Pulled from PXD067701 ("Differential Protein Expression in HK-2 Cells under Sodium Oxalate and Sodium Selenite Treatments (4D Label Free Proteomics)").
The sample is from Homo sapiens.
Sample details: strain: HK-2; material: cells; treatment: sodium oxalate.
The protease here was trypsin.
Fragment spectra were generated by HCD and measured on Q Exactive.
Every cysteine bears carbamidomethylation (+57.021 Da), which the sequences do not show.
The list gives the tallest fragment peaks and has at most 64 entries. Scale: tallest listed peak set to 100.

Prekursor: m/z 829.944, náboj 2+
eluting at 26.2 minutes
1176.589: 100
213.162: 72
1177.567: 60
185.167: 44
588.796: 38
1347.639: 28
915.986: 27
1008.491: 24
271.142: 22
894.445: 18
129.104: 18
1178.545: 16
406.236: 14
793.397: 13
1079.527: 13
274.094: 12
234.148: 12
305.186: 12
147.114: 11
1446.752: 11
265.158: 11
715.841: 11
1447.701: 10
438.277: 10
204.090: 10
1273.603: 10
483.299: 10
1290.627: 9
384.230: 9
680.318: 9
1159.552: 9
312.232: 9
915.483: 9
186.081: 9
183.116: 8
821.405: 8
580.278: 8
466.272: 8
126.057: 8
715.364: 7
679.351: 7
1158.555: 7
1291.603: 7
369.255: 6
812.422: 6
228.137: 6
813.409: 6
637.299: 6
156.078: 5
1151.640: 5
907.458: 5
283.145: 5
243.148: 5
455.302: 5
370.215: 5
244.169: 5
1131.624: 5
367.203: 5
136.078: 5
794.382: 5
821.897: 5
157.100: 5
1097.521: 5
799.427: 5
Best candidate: IVVGNPANTNCLTASK
ID confidence: confident, 99%
Mods: only the fixed ones; Chemical formula: C69H119N21O24S; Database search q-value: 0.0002; Taxon: Homo sapiens; Cleavage: one end was not made by the enzyme
Peak identities: 129.104 y1-H2O | 147.114 y1 | 157.100 internal VG | 185.167 a2 | 213.162 b2 | 234.148 y2 | 271.142 internal VGN | 283.145 internal NPA | 305.186 y3 | 312.232 b3 | 369.255 b4 | 370.215 internal VVGN | 406.236 y4 | 455.302 a5 | 466.272 b5-NH3 | 483.299 b5 | 580.278 y11-NH3 2+ | 588.796 y11 2+ | 637.299 y12-NH3 2+ | 679.351 y6 | 793.397 y7 | 894.445 y8 | 1008.491 y9 | 1079.527 y10 | 1159.552 y11-NH3 | 1176.589 y11 | 1273.603 y12-NH3 | 1290.627 y12 | 1347.639 y13